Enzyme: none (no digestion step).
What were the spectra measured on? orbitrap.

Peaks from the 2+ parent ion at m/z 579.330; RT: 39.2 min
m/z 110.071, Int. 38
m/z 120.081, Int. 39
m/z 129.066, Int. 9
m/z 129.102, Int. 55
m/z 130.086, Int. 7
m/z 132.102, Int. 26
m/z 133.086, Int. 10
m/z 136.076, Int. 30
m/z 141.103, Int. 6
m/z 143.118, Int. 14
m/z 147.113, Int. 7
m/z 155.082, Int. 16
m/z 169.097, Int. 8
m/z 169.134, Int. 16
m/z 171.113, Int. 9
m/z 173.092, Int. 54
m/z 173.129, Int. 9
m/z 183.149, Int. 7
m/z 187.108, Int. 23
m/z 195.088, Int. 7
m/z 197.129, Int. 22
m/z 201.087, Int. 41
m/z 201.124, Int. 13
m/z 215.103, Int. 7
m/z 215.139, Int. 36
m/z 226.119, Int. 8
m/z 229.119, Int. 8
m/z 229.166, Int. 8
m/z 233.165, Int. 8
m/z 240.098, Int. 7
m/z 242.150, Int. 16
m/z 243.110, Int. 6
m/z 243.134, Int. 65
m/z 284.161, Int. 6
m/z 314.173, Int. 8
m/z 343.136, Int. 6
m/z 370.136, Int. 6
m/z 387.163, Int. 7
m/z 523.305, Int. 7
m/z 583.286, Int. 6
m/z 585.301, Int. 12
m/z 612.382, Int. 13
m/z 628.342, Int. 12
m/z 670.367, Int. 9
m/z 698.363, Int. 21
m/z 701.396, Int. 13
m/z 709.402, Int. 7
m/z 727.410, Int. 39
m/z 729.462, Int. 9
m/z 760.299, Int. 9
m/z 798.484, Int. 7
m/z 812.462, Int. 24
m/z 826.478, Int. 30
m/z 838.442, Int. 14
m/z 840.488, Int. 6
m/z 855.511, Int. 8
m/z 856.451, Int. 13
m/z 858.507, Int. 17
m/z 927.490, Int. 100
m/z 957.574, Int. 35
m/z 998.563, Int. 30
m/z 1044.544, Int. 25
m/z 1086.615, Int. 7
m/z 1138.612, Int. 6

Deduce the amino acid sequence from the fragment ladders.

Converting the precursor at m/z 579.330 (2+) to neutral mass gives 1156.645 Da.

Series: y; read from: C-terminus; start: water plus a proton (19.018):
y1 132.102: +113.084 = L/I
y? 729.462: +597.360 = residues not identified by this step
y? 858.507: +129.045 = E
y? 957.574: +99.067 = V
y? 1086.615: +129.041 = E
MH+ minus the last y ion: 71.04 = A

b fragments, read from the N-terminus, starting with one proton (1.007):
b2 201.087: +200.080 = a gap that may be A + E, or C + P (this step gives no order)
b? 585.301: +384.214 = residues not identified by this step
b? 812.462: +227.161 = a gap that may be K + V (this step gives no order)
b? 927.490: +115.028 = D
Mass difference, last b ion to MH+ minus H2O: 212.15 = a gap that may be L/I + V (this step gives no order)

Across the two ladders, b 585.301 to the complement of y 729.462: 156.10 = R
Across the two ladders, b 927.490 to the complement of y 132.102: 99.07 = V

Result: AEVER{227.161}DVL, incomplete where a mass is shown. L = Leu or Ile.

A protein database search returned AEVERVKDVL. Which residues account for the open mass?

227.161 = VK (calculated 227.163)
Calculated mass 1156.645 Da; observed 1156.645 Da.

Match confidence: secure
Peak labels: 132.102 [y1+], 729.462 [y6+], 858.507 [y7+], 957.574 [y8+], 1086.615 [y9+], 201.087 [b2+], 585.301 [b5+], 812.462 [b7+], 927.490 [b8+], 840.488 [y7-H2O+], 173.092 [a2+]